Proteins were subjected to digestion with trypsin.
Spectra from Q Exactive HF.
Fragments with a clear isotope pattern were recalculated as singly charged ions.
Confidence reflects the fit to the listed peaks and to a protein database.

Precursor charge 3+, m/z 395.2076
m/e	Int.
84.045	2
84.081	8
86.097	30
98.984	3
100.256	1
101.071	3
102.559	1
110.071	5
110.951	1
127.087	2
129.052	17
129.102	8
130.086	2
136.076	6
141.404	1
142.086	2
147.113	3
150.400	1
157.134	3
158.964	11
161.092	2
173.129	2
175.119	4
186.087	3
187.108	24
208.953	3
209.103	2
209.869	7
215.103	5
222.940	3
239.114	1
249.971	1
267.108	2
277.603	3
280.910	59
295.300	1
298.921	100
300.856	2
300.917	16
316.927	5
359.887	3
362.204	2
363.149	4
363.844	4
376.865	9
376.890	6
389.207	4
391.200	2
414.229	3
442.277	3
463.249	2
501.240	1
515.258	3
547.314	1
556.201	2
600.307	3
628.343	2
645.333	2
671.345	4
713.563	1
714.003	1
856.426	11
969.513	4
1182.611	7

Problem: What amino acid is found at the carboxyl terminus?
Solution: Lysine (K)

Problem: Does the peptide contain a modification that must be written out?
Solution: Negative.

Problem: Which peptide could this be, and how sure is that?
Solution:
#1 DVIGQAHTGTGK (prob. 99%)

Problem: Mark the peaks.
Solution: 84.045: Imm-Q-NH3; 84.081: Imm-K-NH3; 86.097: Imm-L/I; 101.071: Imm-Q; 110.071: Imm-H; 129.102: y1-H2O; 130.086: y1-NH3; 147.113: y1; 187.108: a2; 215.103: b2; 362.204: y4; 389.207: parent-H2O+++; 391.200: y8-H2O++; 463.249: y5; 600.307: y6; 671.345: y7; 856.426: y9; 969.513: y10

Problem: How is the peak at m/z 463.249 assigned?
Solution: m/z 463.249 is assigned as y5, that is, the last 5 residues (TGTGK), charge 1+.

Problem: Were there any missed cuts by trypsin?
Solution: Count: 0.

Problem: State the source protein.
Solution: DEAD-box ATP-dependent RNA helicase (NVIE_022610, A0A060HM29), residues 42 to 53 (shared; other genes: 1).

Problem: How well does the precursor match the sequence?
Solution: Compared with the calculated m/z (395.2070), the error amounts to +1.4 ppm.